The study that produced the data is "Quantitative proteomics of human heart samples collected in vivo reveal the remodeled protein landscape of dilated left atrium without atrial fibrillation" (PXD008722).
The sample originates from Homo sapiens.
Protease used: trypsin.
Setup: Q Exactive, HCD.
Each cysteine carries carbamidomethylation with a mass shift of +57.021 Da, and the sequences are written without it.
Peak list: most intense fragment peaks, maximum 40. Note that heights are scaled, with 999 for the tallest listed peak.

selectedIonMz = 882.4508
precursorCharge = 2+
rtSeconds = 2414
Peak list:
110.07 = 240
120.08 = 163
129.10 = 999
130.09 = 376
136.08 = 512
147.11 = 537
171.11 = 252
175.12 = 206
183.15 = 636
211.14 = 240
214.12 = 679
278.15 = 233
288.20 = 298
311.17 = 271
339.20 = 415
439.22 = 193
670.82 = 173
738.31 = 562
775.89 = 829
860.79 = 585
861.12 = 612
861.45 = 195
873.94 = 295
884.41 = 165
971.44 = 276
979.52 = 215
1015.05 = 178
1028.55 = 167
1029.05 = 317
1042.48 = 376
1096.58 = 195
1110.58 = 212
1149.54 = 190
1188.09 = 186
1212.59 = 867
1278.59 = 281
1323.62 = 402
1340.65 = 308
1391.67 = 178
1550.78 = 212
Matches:
1. VNPIQGLASKW(ox)DYEK | 0.70
Assigned peaks:
mz,ion
129.10,y1-H2O
130.09,y1-NH3
136.08,imm. Y
147.11,y1
171.11,int. GL
183.15,int. PI-CO
211.14,int. PI
214.12,b2
311.17,b3
339.20,int. PIQ
439.22,y3
670.82,y11++
738.31,y5-H2O
775.89,y13++
873.94,p-NH3++
884.41,y6
971.44,y7
1042.48,y8
1212.59,y10
1323.62,y11-NH3
1340.65,y11
1550.78,y13